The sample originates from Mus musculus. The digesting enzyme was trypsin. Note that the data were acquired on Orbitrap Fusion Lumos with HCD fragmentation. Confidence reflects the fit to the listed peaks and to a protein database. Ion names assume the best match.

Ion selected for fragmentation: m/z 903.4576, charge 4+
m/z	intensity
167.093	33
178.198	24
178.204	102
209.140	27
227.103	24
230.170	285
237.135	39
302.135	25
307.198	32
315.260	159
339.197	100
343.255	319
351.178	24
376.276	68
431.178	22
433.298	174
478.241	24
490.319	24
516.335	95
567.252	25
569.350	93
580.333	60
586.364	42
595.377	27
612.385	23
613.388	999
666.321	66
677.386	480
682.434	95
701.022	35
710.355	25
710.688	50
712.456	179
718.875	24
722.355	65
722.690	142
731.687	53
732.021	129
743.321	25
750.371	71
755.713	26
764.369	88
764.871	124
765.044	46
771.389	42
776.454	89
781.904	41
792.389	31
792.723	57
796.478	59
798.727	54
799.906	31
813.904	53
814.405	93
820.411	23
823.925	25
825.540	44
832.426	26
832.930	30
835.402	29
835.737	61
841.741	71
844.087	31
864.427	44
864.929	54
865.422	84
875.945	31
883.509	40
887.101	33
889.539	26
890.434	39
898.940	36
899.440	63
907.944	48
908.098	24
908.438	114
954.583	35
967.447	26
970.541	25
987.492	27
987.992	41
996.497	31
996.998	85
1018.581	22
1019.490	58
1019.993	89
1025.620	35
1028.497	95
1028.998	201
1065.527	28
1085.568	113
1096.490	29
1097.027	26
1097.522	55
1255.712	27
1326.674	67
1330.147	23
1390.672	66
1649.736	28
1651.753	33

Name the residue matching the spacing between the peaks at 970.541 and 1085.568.
The gap comes to 115.027. The residue that fits is aspartate (D), residue mass 115.027.

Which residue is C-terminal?
Lysine (K)

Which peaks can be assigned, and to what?
y1 376.276
y2 433.298
y3 580.333
y4 677.386
y4++ 339.197
y5 776.454
y6 889.539
y7 1018.581
b1 343.255
b3 569.350
b4 682.434
b5 796.478
b6 883.509
b7 970.541
b8 1085.568
b11 1390.672
b12++ 764.369
b13++ 813.904
b14++ 864.427
b15++ 907.944
b18++ 1028.497
b19++ 1097.027
b19+++ 731.687
b24+++ 908.098
y3-CH4SO 516.335
y4-CH4SO 613.388
y4-CH4SO++ 307.198
y5-CH4SO 712.456
y6-CH4SO 825.540
y7-CH4SO 954.583
y8-CH4SO 1025.620
y10-CH4SO 1255.712
b11-CH4SO 1326.674
b18-H2O++ 1019.490
b18-NH3++ 1019.993
a1 315.260
int. TEA 302.135
int. TEAE 431.178
int. PSGHV 478.241
whole tag 230.170
b19+++ M+1 732.021
b12++ M+1 764.871
b13++ M+1 814.405
b14++ M+1 864.929
b18++ M+1 1028.998
b19++ M+1 1097.522

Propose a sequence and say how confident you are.
[TMT6plex]-IPEINSSDM[Oxidation]SAHVTSPSGHVTEAEIVPM[Oxidation]GK[TMT6plex] 99%

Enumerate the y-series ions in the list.
y1, y2, y3, y4, y5, y6 and y7.

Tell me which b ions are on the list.
b1, b3, b4, b5, b6, b7, b8, b11, b12, b13, b14, b15, b18, b19 and b24.

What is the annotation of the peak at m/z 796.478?
Peak at m/z 796.478, assigned b5: the first 5 residues (IPEIN), charge 1+.

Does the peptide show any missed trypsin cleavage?
No missed sites.